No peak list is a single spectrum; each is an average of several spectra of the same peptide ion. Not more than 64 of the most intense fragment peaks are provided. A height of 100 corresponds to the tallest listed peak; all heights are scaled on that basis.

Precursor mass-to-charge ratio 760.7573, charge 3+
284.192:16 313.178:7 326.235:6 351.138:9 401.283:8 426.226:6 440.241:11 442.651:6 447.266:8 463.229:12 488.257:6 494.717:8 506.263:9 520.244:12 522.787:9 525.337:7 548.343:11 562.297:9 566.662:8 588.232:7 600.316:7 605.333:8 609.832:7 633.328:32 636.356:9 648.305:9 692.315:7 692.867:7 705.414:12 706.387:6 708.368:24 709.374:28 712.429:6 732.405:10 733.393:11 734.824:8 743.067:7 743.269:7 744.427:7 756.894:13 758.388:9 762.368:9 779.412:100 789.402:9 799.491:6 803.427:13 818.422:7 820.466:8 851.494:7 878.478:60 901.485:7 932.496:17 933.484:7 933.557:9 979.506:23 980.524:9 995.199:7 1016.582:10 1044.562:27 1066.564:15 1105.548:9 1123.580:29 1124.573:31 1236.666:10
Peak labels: 401.283 = y3 +LLR, 548.343 = y4 +F, 708.368 = y5 +C(cam), 779.412 = y6 +A, 878.478 = y7 +V, 979.506 = y8 +T, 1066.564 = y9 +S, 1123.580 = y10 +G, 562.297 = y10++, 1236.666 = y11 +L, 284.192 = b3 +GLL, 447.266 = b4 +Y, 633.328 = b5 +W, 732.405 = b6 +V, 803.427 = b7 +A, 1044.562 = b9 +QL, 762.368 = y6-NH3, 1105.548 = y10-H2O, 609.832 = y11-H2O++, 605.333 = a5, 1016.582 = a9, 313.178 = int. AQL, 463.229 = int. LYW, 520.244 = int. YWVA, 980.524 = y8 isotope, 1124.573 = y10 isotope
ID: GLLYWVAQLLGSTVAC(cam)FLLR, 99%
Modifications: carbamidomethylation on C16
Elemental formula: C108H170N26O26S
Monoisotopic mass: 2279.2500 Da
Share of listed intensity explained: 60%
Protein match: Aquaporin TIP1-1 (TIP1-1, O64964)
Protein positions: 103-122
Taxon: Zea mays
Stretches of unproven order: G1-L3, Q8-L9, L18-R20

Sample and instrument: Taxonomy: Zea mays. Peptides were fragmented with CID.